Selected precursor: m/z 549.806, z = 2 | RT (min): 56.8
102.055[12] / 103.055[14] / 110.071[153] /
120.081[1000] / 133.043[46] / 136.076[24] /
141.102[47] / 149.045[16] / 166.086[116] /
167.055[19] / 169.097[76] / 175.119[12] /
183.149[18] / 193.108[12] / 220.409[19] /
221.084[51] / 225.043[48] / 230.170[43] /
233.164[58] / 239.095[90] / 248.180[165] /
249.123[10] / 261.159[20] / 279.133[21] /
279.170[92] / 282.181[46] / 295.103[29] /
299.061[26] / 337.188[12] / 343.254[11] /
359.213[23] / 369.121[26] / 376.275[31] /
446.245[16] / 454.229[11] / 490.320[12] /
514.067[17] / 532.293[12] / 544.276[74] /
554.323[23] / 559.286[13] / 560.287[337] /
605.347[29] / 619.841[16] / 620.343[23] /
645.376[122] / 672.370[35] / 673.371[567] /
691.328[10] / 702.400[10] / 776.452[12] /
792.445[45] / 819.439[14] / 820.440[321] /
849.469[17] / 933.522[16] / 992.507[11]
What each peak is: {"166.086": "y1 +F", "279.170": "y2 +I", "359.213": "b1 +[+229.1629]-E", "446.245": "b2 +S", "560.287": "b3 +N", "673.371": "b4 +I", "820.440": "b5 +F", "933.522": "b6 +I", "261.159": "y2-H2O", "532.293": "a3", "645.376": "a4", "792.445": "a5", "102.055": "immonium E", "120.081": "immonium F", "230.170": "cleaved tag"}
Proposed sequence: [+229.1629]-ESNIFIF
Match confidence: confident, 98%
Alternative assignments: none
Modified residues: a TMT 6/10/11-plex tag on the N-terminus
Molecular formula: C50[13C]4H80N9[15N]O14
Calculated monoisotopic mass: 1097.5960 Da
Intensity explained: 66%
Backbone bonds with an ion: 6 of 6
Neutral mass: 1097.597 Da
Cleavage: one end was not made by the enzyme

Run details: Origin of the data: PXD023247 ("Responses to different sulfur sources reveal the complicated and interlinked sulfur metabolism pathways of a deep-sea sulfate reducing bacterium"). The sample comes from Oceanidesulfovibrio marinus. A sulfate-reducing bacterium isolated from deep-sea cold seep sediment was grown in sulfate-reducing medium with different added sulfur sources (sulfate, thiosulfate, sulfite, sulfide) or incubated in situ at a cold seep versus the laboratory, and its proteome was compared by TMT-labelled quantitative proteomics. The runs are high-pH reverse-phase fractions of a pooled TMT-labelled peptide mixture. Recorded for this sample: run type: fraction series; strain: CS1; material: cells. Protein digestion was performed with trypsin. The instrument in this experiment was Q Exactive Plus; ions were fragmented by HCD.